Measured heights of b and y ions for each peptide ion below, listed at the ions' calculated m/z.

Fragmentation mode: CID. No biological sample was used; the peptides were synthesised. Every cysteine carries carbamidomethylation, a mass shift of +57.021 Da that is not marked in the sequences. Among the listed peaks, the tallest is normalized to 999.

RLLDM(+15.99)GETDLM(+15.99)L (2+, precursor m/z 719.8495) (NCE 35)
270.192 -> 5 [b2]
279.137 -> 125 [y2]
383.277 -> 37 [b3]
392.221 -> 38 [y3]
416.205 -> 1 [b7++]
466.729 -> 1 [b8++]
498.303 -> 53 [b4]
507.248 -> 20 [y4]
524.242 -> 33 [b9++]
580.784 -> 158 [b10++]
608.296 -> 60 [y5]
645.339 -> 406 [b5]
654.302 -> 999 [b11++]
702.360 -> 66 [b6]
737.339 -> 1 [y6]
794.360 -> 18 [y7]
831.403 -> 108 [b7]
932.451 -> 59 [b8]
941.395 -> 33 [y8]
1047.478 -> 102 [b9]
1056.422 -> 30 [y9]
1160.562 -> 313 [b10]
1169.506 -> 9 [y10]
1307.597 -> 6 [b11]

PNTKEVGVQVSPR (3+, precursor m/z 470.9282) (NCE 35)
136.589 -> 3 [y2++]
175.119 -> 48 [y1]
180.106 -> 9 [y3++]
212.103 -> 100 [b2]
221.126 -> 4 [b4++]
229.640 -> 28 [y4++]
272.172 -> 147 [y2]
285.648 -> 30 [b5++]
293.669 -> 125 [y5++]
313.151 -> 44 [b3]
335.182 -> 84 [b6++]
343.203 -> 51 [y6++]
359.204 -> 644 [y3]
363.693 -> 36 [b7++]
371.714 -> 19 [y7++]
413.227 -> 344 [b8++]
421.248 -> 20 [y8++]
441.246 -> 36 [b4]
458.272 -> 999 [y4]
477.256 -> 64 [b9++]
526.790 -> 97 [b10++]
549.817 -> 69 [y10++]
570.288 -> 117 [b5]
570.306 -> 117 [b11++]
586.331 -> 819 [y5]
600.341 -> 350 [y11++]
657.362 -> 375 [y12++]
669.357 -> 108 [b6]
685.399 -> 30 [y6]
726.378 -> 146 [b7]
742.421 -> 96 [y7]
825.446 -> 193 [b8]
841.489 -> 22 [y8]
953.505 -> 39 [b9]
970.532 -> 16 [y9]

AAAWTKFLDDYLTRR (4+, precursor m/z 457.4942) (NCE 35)
143.081 -> 17 [b2]
166.114 -> 1 [y2++]
175.119 -> 1 [y1]
214.119 -> 7 [b3]
216.638 -> 1 [y3++]
273.180 -> 1 [y4++]
275.152 -> 1 [y6+++]
313.495 -> 1 [y7+++]
315.174 -> 3 [b6++]
331.220 -> 1 [y2]
351.189 -> 3 [y8+++]
354.711 -> 28 [y5++]
388.708 -> 4 [b7++]
400.198 -> 15 [b4]
400.212 -> 15 [y9+++]
412.225 -> 16 [y6++]
432.268 -> 1 [y3]
442.910 -> 7 [y10+++]
445.250 -> 1 [b8++]
469.738 -> 23 [y7++]
476.593 -> 55 [y11+++]
501.246 -> 2 [b5]
502.764 -> 2 [b9++]
526.280 -> 12 [y8++]
538.619 -> 182 [y12+++]
545.352 -> 1 [y4]
551.619 -> 1 [b14+++]
560.277 -> 4 [b10++]
562.298 -> 999 [y13+++]
585.977 -> 199 [y14+++]
599.814 -> 32 [y9++]
629.341 -> 2 [b6]
663.862 -> 5 [y10++]
698.351 -> 1 [b12++]
708.415 -> 1 [y5]
714.386 -> 15 [y11++]
776.409 -> 3 [b7]
807.425 -> 1 [y12++]
823.442 -> 1 [y6]
889.493 -> 1 [b8]
1004.520 -> 1 [b9]

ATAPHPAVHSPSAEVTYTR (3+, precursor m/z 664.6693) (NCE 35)
220.119 -> 3 [y3++]
244.129 -> 24 [b3]
276.167 -> 22 [y2]
288.150 -> 15 [b6++]
320.177 -> 9 [y5++]
323.669 -> 5 [b7++]
341.182 -> 15 [b4]
373.203 -> 15 [b8++]
384.698 -> 16 [y6++]
420.217 -> 15 [y7++]
439.230 -> 29 [y3]
441.733 -> 117 [b9++]
463.733 -> 26 [y8++]
478.241 -> 92 [b5]
485.249 -> 255 [b10++]
512.259 -> 360 [y9++]
533.775 -> 37 [b11++]
540.278 -> 157 [y4]
555.775 -> 203 [y10++]
575.294 -> 60 [b6]
612.810 -> 88 [b13++]
624.304 -> 80 [y11++]
639.346 -> 175 [y5]
646.331 -> 999 [b7]
677.331 -> 91 [b14++]
709.357 -> 30 [y13++]
726.865 -> 146 [b15++]
745.399 -> 95 [b8]
757.884 -> 493 [y14++]
768.389 -> 136 [y6]
777.389 -> 37 [b16++]
826.413 -> 65 [y15++]
839.426 -> 95 [y7]
858.921 -> 106 [b17++]
874.939 -> 380 [y16++]
882.458 -> 129 [b9]
909.444 -> 50 [b18++]
910.458 -> 122 [y17++]
926.458 -> 58 [y8]
969.490 -> 180 [b10]
1023.511 -> 288 [y9]
1066.543 -> 2 [b11]
1110.543 -> 72 [y10]
1153.575 -> 5 [b12]
1247.601 -> 6 [y11]
1353.655 -> 3 [b14]
1514.760 -> 3 [y14]

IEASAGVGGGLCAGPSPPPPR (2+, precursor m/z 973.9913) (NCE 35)
272.172 -> 3 [y2]
314.171 -> 16 [b3]
369.224 -> 57 [y3]
401.203 -> 5 [b4]
466.277 -> 122 [y4]
472.240 -> 28 [b5]
529.262 -> 20 [b6]
563.330 -> 824 [y5]
628.330 -> 116 [b7]
631.819 -> 7 [y13++]
650.362 -> 35 [y6]
660.330 -> 15 [y14++]
685.352 -> 29 [b8]
709.864 -> 17 [y15++]
738.375 -> 89 [y16++]
742.373 -> 29 [b9]
747.415 -> 309 [y7]
773.893 -> 107 [y17++]
799.394 -> 51 [b10]
804.436 -> 530 [y8]
817.409 -> 161 [y18++]
852.928 -> 219 [y19++]
875.473 -> 247 [y9]
912.479 -> 132 [b11]
917.449 -> 54 [y20++]
1035.504 -> 342 [y10]
1072.509 -> 68 [b12]
1143.546 -> 204 [b13]
1148.588 -> 107 [y11]
1200.568 -> 163 [b14]
1205.609 -> 184 [y12]
1262.631 -> 259 [y13]
1297.620 -> 15 [b15]
1319.652 -> 999 [y14]
1384.653 -> 428 [b16]
1418.721 -> 74 [y15]
1475.742 -> 181 [y16]
1481.705 -> 34 [b17]
1546.779 -> 32 [y17]
1578.758 -> 33 [b18]
1633.812 -> 14 [y18]
1675.811 -> 19 [b19]
1704.849 -> 8 [y19]
1772.864 -> 4 [b20]

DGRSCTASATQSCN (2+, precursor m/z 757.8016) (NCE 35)
293.091 -> 140 [y2]
329.157 -> 59 [b3]
380.123 -> 358 [y3]
416.189 -> 39 [b4]
504.214 -> 16 [b10++]
508.182 -> 254 [y4]
568.243 -> 68 [b11++]
576.219 -> 138 [b5]
609.230 -> 644 [y5]
611.759 -> 108 [b12++]
671.777 -> 48 [y12++]
677.267 -> 281 [b6]
680.267 -> 320 [y6]
691.775 -> 398 [b13++]
700.288 -> 183 [y13++]
748.304 -> 999 [b7]
767.299 -> 162 [y7]
835.336 -> 416 [b8]
838.336 -> 177 [y8]
906.373 -> 911 [b9]
939.384 -> 118 [y9]
1007.421 -> 532 [b10]
1099.414 -> 40 [y10]
1135.480 -> 898 [b11]
1186.446 -> 70 [y11]
1222.512 -> 268 [b12]
1382.542 -> 6 [b13]

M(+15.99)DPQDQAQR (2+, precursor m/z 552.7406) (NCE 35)
175.119 -> 49 [y1]
263.070 -> 265 [b2]
303.178 -> 88 [y2]
360.122 -> 15 [b3]
373.183 -> 1 [y6++]
374.215 -> 130 [y3]
421.709 -> 999 [y7++]
479.223 -> 28 [y8++]
488.181 -> 78 [b4]
502.273 -> 369 [y4]
603.208 -> 272 [b5]
617.300 -> 175 [y5]
731.266 -> 87 [b6]
745.359 -> 44 [y6]
802.304 -> 65 [b7]
842.411 -> 886 [y7]
930.362 -> 107 [b8]
957.438 -> 26 [y8]

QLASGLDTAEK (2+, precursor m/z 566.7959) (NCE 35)
242.150 -> 171 [b2]
276.155 -> 91 [y2]
313.187 -> 112 [b3]
347.193 -> 120 [y3]
400.219 -> 58 [b4]
410.706 -> 162 [y8++]
446.225 -> 444 [y9++]
448.240 -> 383 [y4]
457.241 -> 25 [b5]
563.267 -> 23 [y5]
570.325 -> 3 [b6]
676.351 -> 245 [y6]
685.352 -> 52 [b7]
733.373 -> 999 [y7]
786.399 -> 8 [b8]
820.405 -> 792 [y8]
857.436 -> 9 [b9]
891.442 -> 669 [y9]
986.479 -> 35 [b10]
1004.526 -> 19 [y10]